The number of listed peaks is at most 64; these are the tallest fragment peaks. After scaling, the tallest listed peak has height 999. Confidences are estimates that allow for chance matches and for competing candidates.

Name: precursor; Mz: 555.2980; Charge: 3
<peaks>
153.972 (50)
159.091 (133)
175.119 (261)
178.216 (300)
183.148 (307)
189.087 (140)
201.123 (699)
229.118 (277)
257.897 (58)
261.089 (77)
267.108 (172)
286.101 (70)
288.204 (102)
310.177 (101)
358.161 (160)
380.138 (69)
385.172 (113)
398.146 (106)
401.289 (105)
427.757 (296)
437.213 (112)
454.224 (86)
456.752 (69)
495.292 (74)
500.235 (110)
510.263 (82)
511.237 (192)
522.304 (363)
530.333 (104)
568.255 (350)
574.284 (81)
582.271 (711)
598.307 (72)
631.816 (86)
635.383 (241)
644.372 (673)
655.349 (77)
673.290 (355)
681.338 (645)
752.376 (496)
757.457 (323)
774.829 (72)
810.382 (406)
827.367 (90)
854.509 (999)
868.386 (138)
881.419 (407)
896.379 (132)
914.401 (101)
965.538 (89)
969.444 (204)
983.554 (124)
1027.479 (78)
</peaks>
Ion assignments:
175.119 y1
201.123 internal VE-28
229.118 internal VE
261.089 internal EM
267.108 b2
288.204 y2
380.138 b3-18
398.146 b3
401.289 y3
427.757 y7^2+
454.224 b8^2+
511.237 b4
530.333 y4
582.271 b5
644.372 y5
681.338 b6
757.457 y6
810.382 b7
854.509 y7
965.538 y8-18
983.554 y8
Leading candidate: HEMLAVEPINELLR
Estimated confidence: 99%
Also possible: none
Theoretical neutral mass: 1662.8763 Da | Bonds covered: 12 of 13 | Protein match: Transient receptor potential cation channel subfamily V member 4 (TRPV4, Q9HBA0) | Position in protein: 447-460 | Taxon: Homo sapiens | Neutral mass: 1662.872 Da

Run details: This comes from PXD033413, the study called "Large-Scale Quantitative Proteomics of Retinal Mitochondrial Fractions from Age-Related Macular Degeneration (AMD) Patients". The sample originates from Homo sapiens. Conditions of this sample: material: retinal pigment epithelium, organelle-enriched fraction; clinical group: no AMD (Minnesota Grading System stage 1). Proteins were cut into peptides with trypsin. Source instrument: Orbitrap Fusion Lumos.